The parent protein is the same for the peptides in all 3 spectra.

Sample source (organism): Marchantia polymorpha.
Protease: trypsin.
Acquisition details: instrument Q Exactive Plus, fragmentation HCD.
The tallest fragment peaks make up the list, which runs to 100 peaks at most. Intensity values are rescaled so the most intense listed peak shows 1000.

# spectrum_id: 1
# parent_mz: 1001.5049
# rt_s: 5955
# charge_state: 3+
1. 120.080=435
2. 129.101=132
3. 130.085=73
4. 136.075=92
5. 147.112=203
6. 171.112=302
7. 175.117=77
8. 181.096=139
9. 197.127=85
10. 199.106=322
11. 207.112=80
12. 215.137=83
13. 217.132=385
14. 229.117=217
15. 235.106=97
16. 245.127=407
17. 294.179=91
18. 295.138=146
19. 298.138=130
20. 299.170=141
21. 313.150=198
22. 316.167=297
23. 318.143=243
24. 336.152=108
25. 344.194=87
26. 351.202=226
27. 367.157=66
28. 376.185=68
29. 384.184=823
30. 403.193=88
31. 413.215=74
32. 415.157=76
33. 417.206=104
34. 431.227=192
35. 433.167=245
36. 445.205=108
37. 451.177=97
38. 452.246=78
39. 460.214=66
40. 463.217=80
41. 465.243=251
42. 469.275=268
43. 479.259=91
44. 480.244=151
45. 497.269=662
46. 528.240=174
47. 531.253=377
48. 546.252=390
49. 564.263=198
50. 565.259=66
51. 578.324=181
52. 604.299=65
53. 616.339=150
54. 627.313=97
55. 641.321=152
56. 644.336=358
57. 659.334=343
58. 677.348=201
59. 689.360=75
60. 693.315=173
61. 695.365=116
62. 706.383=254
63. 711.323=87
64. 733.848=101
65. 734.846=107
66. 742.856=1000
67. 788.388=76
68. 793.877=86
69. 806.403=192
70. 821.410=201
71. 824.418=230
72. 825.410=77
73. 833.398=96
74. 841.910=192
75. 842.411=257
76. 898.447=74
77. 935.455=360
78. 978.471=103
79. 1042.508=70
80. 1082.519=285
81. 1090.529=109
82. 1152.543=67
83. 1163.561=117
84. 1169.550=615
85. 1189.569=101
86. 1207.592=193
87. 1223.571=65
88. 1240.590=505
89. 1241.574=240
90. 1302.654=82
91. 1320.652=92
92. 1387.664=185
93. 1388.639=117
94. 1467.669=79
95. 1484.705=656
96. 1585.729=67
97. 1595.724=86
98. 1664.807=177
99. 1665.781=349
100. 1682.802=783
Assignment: LDSFTIFPTNALPTPFASFNDQLNGFK
ID confidence: very strong
Fragment annotation: [(120.08, "imm. F"), (129.10, "y(1)-H2O"), (130.09, "y(1)-NH3"), (147.11, "y(1)"), (171.11, "int PT-CO"), (181.10, "int PT-H2O"), (197.13, "int TI-H2O"), (199.11, "int PT"), (207.11, "int SF-CO"), (215.14, "int TI"), (217.13, "int FP-CO"), (229.12, "b(2)"), (235.11, "int SF"), (245.13, "int FP"), (294.18, "y(2)"), (295.14, "int PTN-H2O"), (298.14, "b(3)-H2O"), (299.17, "int NAL"), (313.15, "int PTN"), (318.14, "int SFT-H2O"), (336.15, "int SFT"), (351.20, "y(3)"), (384.18, "int PTNA"), (403.19, "int PFAS"), (413.22, "int QLNG"), (445.21, "b(4)-H2O"), (451.18, "int DSFT"), (460.21, "int FPTN"), (463.22, "b(4)"), (465.24, "y(4)"), (497.27, "int PTNAL"), (546.25, "b(5)-H2O"), (564.26, "b(5)"), (578.32, "y(5)"), (659.33, "b(6)-H2O"), (677.35, "b(6)"), (689.36, "y(6)-NH3"), (706.38, "y(6)"), (733.85, "y(13)-H2O^2"), (742.86, "y(13)^2"), (806.40, "b(7)-H2O"), (821.41, "y(7)"), (824.42, "b(7)"), (833.40, "y(15)-NH3^2"), (841.91, "y(15)^2"), (842.41, "y(15)^2 isotope"), (898.45, "y(16)^2"), (935.46, "y(8)"), (1082.52, "y(9)"), (1163.56, "y(21)^2"), (1169.55, "y(10)"), (1189.57, "b(11)-H2O"), (1207.59, "b(11)"), (1223.57, "y(11)-NH3"), (1240.59, "y(11)"), (1302.65, "b(12)-H2O"), (1387.66, "y(12)"), (1467.67, "y(13)-NH3"), (1484.71, "y(13)"), (1664.81, "y(15)-H2O"), (1665.78, "y(15)-NH3"), (1682.80, "y(15)")]

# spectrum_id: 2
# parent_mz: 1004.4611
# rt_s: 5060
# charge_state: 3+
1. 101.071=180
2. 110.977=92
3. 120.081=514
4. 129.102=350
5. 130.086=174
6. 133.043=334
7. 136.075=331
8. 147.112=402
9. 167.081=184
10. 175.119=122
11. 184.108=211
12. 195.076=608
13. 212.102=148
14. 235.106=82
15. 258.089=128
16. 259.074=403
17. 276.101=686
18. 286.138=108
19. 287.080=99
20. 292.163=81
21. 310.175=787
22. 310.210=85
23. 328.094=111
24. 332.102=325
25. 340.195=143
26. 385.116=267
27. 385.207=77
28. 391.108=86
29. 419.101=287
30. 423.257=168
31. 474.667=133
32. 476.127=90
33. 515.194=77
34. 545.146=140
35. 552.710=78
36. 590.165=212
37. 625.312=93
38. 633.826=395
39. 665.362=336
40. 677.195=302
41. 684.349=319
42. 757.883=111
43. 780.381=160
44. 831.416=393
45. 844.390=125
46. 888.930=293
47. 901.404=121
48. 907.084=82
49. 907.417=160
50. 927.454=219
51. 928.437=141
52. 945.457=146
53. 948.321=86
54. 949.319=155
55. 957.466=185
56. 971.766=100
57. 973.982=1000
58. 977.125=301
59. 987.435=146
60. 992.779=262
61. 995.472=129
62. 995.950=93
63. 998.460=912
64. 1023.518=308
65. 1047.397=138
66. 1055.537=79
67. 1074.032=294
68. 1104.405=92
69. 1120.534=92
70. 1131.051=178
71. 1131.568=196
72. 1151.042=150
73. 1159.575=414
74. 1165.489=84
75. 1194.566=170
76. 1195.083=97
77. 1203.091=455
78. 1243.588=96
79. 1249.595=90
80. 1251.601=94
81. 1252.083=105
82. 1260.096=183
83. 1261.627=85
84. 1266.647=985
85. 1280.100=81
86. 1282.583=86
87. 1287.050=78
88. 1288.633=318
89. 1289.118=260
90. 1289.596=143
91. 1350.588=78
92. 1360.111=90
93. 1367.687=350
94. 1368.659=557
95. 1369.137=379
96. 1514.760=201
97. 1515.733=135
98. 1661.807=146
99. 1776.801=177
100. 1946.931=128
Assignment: QM(ox)C(cam)GNSGNTVGIDFFTPNKFDNQIYK
ID confidence: very strong
Fragment annotation: [(101.07, "a(1)"), (120.08, "imm. F"), (129.10, "y(1)-H2O"), (130.09, "y(1)-NH3"), (133.04, "imm. C(cam)"), (136.08, "imm. Y"), (147.11, "y(1)"), (212.10, "b(2)-CH4SO"), (258.09, "b(2)-H2O"), (259.07, "b(2)-NH3"), (276.10, "b(2)"), (286.14, "int GID"), (292.16, "y(2)-H2O"), (310.18, "y(2)"), (332.10, "int C(cam)GN"), (340.20, "int PNK"), (385.21, "int VGID"), (419.10, "b(3)-NH3"), (423.26, "y(3)"), (476.13, "b(4)-NH3"), (590.17, "b(5)-NH3"), (625.31, "y(10)-NH3^2"), (633.83, "y(10)^2"), (665.36, "y(5)"), (677.20, "b(6)-NH3"), (684.35, "y(11)^2"), (757.88, "y(12)^2"), (780.38, "y(6)"), (831.42, "y(13)^2"), (888.93, "y(14)^2"), (927.45, "y(7)"), (945.46, "y(15)^2"), (948.32, "b(9)-H2O"), (949.32, "b(9)-NH3"), (973.98, "y(16)^2"), (998.46, "p-H2O^3"), (1023.52, "y(17)^2"), (1047.40, "b(10)-H2O"), (1055.54, "y(8)"), (1074.03, "y(18)^2"), (1104.41, "b(11)-H2O"), (1131.05, "y(19)^2"), (1151.04, "y(20)-NH3^2"), (1159.58, "y(20)^2"), (1165.49, "b(21)-NH3^2"), (1194.57, "y(21)-NH3^2"), (1203.09, "y(21)^2"), (1251.60, "y(22)-NH3^2"), (1260.10, "y(22)^2"), (1266.65, "y(10)"), (1280.10, "y(23)-NH3^2"), (1288.63, "y(23)^2"), (1360.11, "y(24)-NH3^2"), (1367.69, "y(11)"), (1514.76, "y(12)"), (1661.81, "y(13)"), (1946.93, "y(16)")]

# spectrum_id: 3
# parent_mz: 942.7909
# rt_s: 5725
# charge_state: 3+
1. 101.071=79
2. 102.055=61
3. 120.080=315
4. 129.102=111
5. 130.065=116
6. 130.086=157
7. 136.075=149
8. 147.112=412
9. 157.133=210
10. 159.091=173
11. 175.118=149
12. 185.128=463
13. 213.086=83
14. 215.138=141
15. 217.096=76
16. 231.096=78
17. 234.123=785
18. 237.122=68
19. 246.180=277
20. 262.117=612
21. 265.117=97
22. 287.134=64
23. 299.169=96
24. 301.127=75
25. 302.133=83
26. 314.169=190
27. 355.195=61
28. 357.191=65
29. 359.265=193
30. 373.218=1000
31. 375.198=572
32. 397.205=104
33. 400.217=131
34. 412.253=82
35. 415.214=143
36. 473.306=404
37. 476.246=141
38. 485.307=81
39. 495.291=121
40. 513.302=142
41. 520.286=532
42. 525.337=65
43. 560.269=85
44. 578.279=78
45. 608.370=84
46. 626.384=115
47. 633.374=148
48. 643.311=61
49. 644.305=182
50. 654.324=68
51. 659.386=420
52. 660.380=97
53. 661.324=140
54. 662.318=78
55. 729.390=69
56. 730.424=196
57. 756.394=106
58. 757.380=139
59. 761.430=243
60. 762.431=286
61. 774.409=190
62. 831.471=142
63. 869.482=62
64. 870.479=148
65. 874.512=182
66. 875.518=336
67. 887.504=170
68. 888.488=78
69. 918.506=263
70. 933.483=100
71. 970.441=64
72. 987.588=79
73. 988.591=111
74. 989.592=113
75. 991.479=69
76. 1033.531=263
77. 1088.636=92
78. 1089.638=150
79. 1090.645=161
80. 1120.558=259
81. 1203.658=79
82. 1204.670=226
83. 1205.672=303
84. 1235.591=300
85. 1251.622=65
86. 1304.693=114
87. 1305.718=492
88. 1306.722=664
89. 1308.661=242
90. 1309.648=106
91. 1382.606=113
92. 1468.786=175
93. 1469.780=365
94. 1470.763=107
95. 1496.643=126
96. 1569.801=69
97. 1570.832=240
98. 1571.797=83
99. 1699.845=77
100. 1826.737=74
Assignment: NFLTGGALLLSDQNM(ox)DSDSTAWNLVK
ID confidence: very strong
Fragment annotation: [(101.07, "imm. Q"), (120.08, "imm. F"), (129.10, "y(1)-H2O"), (130.09, "y(1)-NH3"), (147.11, "y(1)"), (159.09, "imm. W"), (215.14, "int LT"), (234.12, "a(2)"), (246.18, "y(2)"), (262.12, "b(2)"), (287.13, "int TGGA"), (299.17, "int GGAL"), (301.13, "int WN"), (357.19, "b(3)-H2O"), (359.27, "y(3)"), (375.20, "b(3)"), (473.31, "y(4)"), (476.25, "b(4)"), (643.31, "b(7)-H2O"), (644.31, "b(7)-NH3"), (659.39, "y(5)"), (661.32, "b(7)"), (730.42, "y(6)"), (756.39, "b(8)-H2O"), (757.38, "b(8)-NH3"), (774.41, "b(8)"), (831.47, "y(7)"), (869.48, "b(9)-H2O"), (870.48, "b(9)-NH3"), (887.50, "b(9)"), (918.51, "y(8)"), (970.44, "y(17)^2"), (1033.53, "y(9)"), (1120.56, "y(10)"), (1235.59, "y(11)"), (1382.61, "y(12)"), (1496.64, "y(13)")]
Likely also present: LAETYTDTLLQLFPTR [z=2] - y(1) 175.12, b(2) 185.13, b(3) 314.17, y(3) 373.22, b(4) 415.21, y(4) 520.29, b(5) 578.28, y(5) 633.37, y(6) 761.43, y(7) 874.51, y(8) 987.59, y(9) 1088.64

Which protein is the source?
Peroxidase (AXG93_1847s1520, A0A176VGG8).

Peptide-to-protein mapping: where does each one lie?
LDSFTIFPTNALPTPFASFNDQLNGFK (178-204), QMCGNSGNTVGIDFFTPNKFDNQIYK (253-278), NFLTGGALLLSDQNMDSDSTAWNLVK (279-304).

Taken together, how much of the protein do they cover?
79 of 361 residues covered (22%).